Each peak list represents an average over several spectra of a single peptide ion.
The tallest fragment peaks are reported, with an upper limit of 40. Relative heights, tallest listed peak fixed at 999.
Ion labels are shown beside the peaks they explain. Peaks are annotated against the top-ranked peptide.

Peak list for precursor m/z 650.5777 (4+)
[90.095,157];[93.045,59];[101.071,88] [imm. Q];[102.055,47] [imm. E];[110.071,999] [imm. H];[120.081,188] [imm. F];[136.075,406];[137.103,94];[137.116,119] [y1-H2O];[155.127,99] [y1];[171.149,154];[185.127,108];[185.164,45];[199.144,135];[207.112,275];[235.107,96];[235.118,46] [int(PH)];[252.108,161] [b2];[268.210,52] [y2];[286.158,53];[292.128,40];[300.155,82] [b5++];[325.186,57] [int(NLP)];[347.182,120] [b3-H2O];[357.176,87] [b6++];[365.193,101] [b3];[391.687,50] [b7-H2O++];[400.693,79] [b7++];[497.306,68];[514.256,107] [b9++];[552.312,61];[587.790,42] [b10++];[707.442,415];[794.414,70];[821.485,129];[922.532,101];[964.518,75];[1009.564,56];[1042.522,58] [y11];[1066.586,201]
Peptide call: HNLPHNSLNFVFHGGSGSTAQEIK[Label:13C(6)15N(2)] - 90%
Backbone bonds with an ion: 10 of 23
Protein: Fructose-bisphosphate aldolase class 2 (fbaA, P0AB71)
Order taken from the database: H1-N2, P4-H5, L8-N9, V11-H13, G14-E22

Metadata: Source organism: Escherichia coli. Fragmentation: HCD.